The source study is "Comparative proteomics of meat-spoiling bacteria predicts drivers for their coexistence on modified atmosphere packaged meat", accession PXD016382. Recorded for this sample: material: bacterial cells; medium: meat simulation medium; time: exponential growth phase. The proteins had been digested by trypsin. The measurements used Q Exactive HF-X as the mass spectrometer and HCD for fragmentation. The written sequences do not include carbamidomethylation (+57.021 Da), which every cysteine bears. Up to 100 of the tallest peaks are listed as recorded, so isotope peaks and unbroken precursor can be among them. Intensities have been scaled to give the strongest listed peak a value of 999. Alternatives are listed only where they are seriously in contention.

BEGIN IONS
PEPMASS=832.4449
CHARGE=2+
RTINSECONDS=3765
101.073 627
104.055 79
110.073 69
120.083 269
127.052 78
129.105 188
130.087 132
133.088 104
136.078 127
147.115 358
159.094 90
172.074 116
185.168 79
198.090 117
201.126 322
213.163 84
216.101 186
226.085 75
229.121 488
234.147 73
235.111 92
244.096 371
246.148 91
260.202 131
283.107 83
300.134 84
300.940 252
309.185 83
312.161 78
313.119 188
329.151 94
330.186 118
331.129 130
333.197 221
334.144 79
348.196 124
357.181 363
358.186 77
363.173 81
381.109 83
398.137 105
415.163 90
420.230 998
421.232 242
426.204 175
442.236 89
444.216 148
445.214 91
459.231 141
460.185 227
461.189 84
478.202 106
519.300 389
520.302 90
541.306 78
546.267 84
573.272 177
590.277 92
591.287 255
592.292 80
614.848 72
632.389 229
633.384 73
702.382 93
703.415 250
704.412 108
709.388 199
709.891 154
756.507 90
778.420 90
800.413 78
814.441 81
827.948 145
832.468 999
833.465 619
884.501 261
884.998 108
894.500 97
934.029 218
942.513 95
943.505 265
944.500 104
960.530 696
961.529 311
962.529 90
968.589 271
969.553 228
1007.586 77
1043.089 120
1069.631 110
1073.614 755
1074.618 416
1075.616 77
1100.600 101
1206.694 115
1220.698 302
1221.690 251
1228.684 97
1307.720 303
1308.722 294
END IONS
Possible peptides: {"IDQSFIQEALVSWK": "90%"}
Mods: none
Explained intensity: 60%
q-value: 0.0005
Order not fixed by the main ion series: I1-D2, Q7-A9
Explained peaks: {"147.115": "y1", "333.197": "y2", "420.230": "y3", "519.300": "y4", "632.389": "y5", "960.530": "y8", "1073.614": "y9", "1307.720": "y11", "229.121": "b2", "357.181": "b3", "444.216": "b4", "591.287": "b5", "129.105": "y1-H2O", "130.087": "y1-NH3", "942.513": "y8-H2O", "943.505": "y8-NH3", "709.388": "y12-H2O²⁺", "426.204": "b4-H2O", "573.272": "b5-H2O", "201.126": "a2", "185.168": "LV-CO internal", "198.090": "QS-H2O internal", "213.163": "LV internal", "216.101": "QS internal", "235.111": "SF internal", "244.096": "DQ internal", "313.119": "DQS-H2O internal", "329.151": "QEA internal", "330.186": "SFI-H2O internal", "331.129": "DQS internal", "348.196": "SFI internal", "363.173": "QSF internal", "442.236": "IQEA internal", "478.202": "DQSF internal", "101.073": "immonium Q", "120.083": "immonium F", "159.094": "immonium W", "358.186": "b3+i", "421.232": "y3+i", "520.302": "y4+i", "592.292": "b5+i", "709.891": "y12-H2O²⁺+i", "944.500": "y8-NH3+i", "961.529": "y8+i", "962.529": "y8+2i", "1074.618": "y9+i", "1075.616": "y9+2i", "1308.722": "y11+i"}